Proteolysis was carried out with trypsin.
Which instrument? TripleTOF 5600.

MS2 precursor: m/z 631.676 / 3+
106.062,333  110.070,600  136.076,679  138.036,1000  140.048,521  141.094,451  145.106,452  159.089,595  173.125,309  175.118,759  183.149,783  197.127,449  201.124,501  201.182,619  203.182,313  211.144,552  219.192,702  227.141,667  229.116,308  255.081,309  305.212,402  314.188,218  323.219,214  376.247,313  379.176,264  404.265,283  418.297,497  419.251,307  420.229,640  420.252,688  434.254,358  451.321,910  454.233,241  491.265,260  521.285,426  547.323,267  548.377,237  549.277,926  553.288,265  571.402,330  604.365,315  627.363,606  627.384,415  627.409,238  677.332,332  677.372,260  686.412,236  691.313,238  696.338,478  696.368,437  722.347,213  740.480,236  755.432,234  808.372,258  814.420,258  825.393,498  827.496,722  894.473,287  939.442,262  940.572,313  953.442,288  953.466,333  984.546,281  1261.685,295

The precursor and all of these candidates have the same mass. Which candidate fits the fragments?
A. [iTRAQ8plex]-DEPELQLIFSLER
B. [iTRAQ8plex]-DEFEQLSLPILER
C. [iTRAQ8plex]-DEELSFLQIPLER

B, peptide [iTRAQ8plex]-DEFEQLSLPILER. Number of matched b and y ions: 2 for A, 9 for B and 4 for C.

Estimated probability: 0.99
Peak labels: 175.118 -> y1; 627.384 -> y5; 740.480 -> y6; 827.496 -> y7; 940.572 -> y8; 549.277 -> b2; 696.338 -> b3; 825.393 -> b4; 953.442 -> b5; 521.285 -> a2; 305.212 -> intact tag